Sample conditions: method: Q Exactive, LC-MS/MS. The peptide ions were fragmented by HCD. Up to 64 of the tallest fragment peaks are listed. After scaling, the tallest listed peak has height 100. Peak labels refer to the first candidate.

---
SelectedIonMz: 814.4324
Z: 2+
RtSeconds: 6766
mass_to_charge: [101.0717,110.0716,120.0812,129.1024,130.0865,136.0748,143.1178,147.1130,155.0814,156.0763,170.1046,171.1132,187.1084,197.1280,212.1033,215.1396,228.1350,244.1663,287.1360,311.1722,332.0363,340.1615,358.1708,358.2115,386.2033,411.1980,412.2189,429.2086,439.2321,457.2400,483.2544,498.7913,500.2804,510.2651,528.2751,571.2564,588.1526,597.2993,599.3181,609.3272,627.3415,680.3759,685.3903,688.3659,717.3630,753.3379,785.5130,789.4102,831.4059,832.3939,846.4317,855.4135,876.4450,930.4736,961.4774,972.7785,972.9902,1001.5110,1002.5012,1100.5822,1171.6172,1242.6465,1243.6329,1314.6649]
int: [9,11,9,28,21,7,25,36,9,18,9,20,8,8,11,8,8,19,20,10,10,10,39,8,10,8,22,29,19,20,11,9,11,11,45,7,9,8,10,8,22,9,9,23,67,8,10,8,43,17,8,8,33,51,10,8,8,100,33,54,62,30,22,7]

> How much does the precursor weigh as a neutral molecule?
1626.850 Da, from (m/z − 1.00728) × 2.

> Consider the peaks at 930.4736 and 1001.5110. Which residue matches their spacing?
Observed 71.0374, residue mass 71.0371, matched to alanine (A).

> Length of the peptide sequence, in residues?
The peptide has 17 residues.

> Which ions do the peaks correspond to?
147.11 = y1 +K, 717.36 = y6, 831.41 = y7 +N, 930.47 = y8 +V, 1001.51 = y9 +A, 1100.58 = y10 +V, 1171.62 = y11 +A, 1242.65 = y12 +A, 171.11 = b2 +VA, 228.14 = b3 +G, 386.20 = b5 +SA, 457.24 = b6 +A, 528.28 = b7 +A, 627.34 = b8 +V, 129.10 = y1-H2O, 130.09 = y1-NH3, 439.23 = b6-H2O, 510.27 = b7-H2O, 680.38 = b9-H2O, 143.12 = a2, 358.21 = a5, 500.28 = a7, 212.10 = int NP, 287.14 = int AGSA, 311.17 = int VNP, 571.26 = int PC(+57.02)DVV

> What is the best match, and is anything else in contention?
- VAGSAAAVAVNPC(+57.02)DVVK: strong